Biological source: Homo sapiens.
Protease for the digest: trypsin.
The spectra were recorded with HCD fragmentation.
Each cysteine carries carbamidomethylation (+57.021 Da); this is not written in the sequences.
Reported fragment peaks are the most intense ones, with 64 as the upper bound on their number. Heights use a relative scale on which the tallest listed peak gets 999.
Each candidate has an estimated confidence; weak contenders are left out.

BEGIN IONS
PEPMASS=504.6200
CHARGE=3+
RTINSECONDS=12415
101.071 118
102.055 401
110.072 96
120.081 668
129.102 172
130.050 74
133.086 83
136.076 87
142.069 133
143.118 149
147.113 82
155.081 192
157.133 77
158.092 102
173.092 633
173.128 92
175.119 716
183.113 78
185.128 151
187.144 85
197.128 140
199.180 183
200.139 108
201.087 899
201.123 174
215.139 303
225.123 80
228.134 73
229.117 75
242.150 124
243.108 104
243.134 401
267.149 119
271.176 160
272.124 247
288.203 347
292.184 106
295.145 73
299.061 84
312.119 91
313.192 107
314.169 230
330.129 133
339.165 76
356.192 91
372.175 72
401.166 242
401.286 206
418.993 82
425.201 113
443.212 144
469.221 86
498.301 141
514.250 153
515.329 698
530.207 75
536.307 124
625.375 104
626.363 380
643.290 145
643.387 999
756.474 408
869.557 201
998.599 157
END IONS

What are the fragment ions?
m/z 101.071: immonium Q
m/z 102.055: immonium E
m/z 158.092: y1-NH3
m/z 173.092: a2
m/z 175.119: y1
m/z 200.139: int(NL-CO)
m/z 201.087: b2
m/z 215.139: int(EI-CO)
m/z 225.123: int(EI-H2O)
m/z 228.134: int(NL)
m/z 242.150: int(LQ)
m/z 243.108: int(QN)
m/z 243.134: int(EI)
m/z 271.176: y2-NH3
m/z 272.124: b3
m/z 288.203: y2
m/z 312.119: int(EAE-H2O)
m/z 314.169: int(AEI)
m/z 330.129: int(EAE)
m/z 356.192: int(LQN)
m/z 372.175: int(EIE)
m/z 401.166: b4
m/z 401.286: y3
m/z 443.212: int(EAEI)
m/z 498.301: y4-NH3
m/z 514.250: b5
m/z 515.329: y4
m/z 626.363: y5-NH3
m/z 643.290: b6
m/z 643.387: y5
m/z 756.474: y6
m/z 869.557: y7
m/z 998.599: y8

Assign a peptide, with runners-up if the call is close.
AEAEIELLQNLLR, probability 0.99

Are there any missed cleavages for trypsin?
It has none.

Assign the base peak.
m/z 643.387 represents y5, namely the last 5 residues (QNLLR), charge 1+.